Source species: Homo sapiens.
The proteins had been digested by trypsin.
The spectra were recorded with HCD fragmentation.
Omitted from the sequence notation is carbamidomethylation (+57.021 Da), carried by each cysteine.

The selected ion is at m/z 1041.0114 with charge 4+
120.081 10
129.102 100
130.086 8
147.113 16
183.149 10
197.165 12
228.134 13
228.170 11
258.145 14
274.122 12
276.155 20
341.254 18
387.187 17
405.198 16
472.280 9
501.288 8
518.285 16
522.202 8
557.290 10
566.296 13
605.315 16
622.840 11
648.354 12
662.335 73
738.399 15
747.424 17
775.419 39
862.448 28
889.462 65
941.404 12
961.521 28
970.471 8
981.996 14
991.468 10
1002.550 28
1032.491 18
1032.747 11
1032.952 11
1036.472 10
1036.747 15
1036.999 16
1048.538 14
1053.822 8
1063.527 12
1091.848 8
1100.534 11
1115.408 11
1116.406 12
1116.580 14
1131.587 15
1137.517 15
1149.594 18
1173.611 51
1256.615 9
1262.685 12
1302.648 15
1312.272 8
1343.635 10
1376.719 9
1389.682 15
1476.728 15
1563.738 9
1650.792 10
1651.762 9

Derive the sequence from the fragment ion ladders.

The 4+ precursor ion, m/z 1041.0114, has neutral mass 4160.016 Da.

y-ion series, C-terminus onward, starting at 19.018 (water plus a proton):
y1 147.113: +128.095 = K
y2 276.155: +129.042 = E
y3 405.198: +129.043 = E
y4 518.285: +113.087 = L/I
y5 605.315: +87.030 = S
y6 662.335: +57.020 = G
y7 775.419: +113.084 = L/I
y8 889.462: +114.043 = N
y9 1002.550: +113.088 = L/I
y10 1116.580: +114.030 = N
y11 1173.611: +57.031 = G
y12 1302.648: +129.037 = E
y13 1389.682: +87.034 = S
y14 1476.728: +87.046 = S
y16 1650.792: +174.064 = a gap consistent with S + S
Final y -> MH+: 2510.23 = residues left unassigned

b series, N-terminal end first, starting from the mass of a proton (1.007):
b2 228.170: +227.163 = a gap, perhaps K + V
b3 341.254: +113.084 = L/I
b4 501.288: +160.034 = C(+57.02)
b5 648.354: +147.066 = F
b6 747.424: +99.070 = V
b7 862.448: +115.024 = D
b8 961.521: +99.073 = V
b9 1048.538: +87.017 = S
b10 1149.594: +101.056 = T
b11 1262.685: +113.091 = L/I
b12 1376.719: +114.034 = N

The complement of y 1650.792 lies 1134.52 from b 1376.719: residues left unassigned

Sequence with mass gaps: [227.163]LCFVDVSTLN[1134.52][174.064]SSEGNLNLGSLEEK. L = Leu or Ile.

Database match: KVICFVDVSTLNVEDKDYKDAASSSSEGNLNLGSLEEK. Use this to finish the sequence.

Gap 227.163 -> KV (227.163)
Gap 1134.52 -> VEDKDYKDAA (1134.519)
Gap 174.064 -> SS (174.064)
Total: 4160.011 Da calculated, 4160.016 Da from the precursor.

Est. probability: 0.99
Peaks accounted for: imm F = 120.081, y1-H2O = 129.102, y1-NH3 = 130.086, y1 = 147.113, int LN = 228.134, b2 = 228.170, y2-H2O = 258.145, int IC = 274.122, y2 = 276.155, b3 = 341.254, y3-H2O = 387.187, y3 = 405.198, b4 = 501.288, y4 = 518.285, int CFVD = 522.202, b10-H2O 2+ = 566.296, y5 = 605.315, b11-H2O 2+ = 622.840, b5 = 648.354, y6 = 662.335, b13 2+ = 738.399, b6 = 747.424, y7 = 775.419, b7 = 862.448, y8 = 889.462, b8 = 961.521, b17 2+ = 981.996, y9 = 1002.550, p-NH3 4+ = 1036.747, p-NH3 4+ iso1 = 1036.999, b9 = 1048.538, b29 3+ = 1053.822, b18 2+ = 1063.527, y31 3+ = 1100.534, y10 = 1116.580, b10-H2O = 1131.587, b10 = 1149.594, y11 = 1173.611, b11 = 1262.685, y12 = 1302.648, y25 2+ = 1343.635, b12 = 1376.719, y13 = 1389.682, y14 = 1476.728, y15 = 1563.738, y16 = 1650.792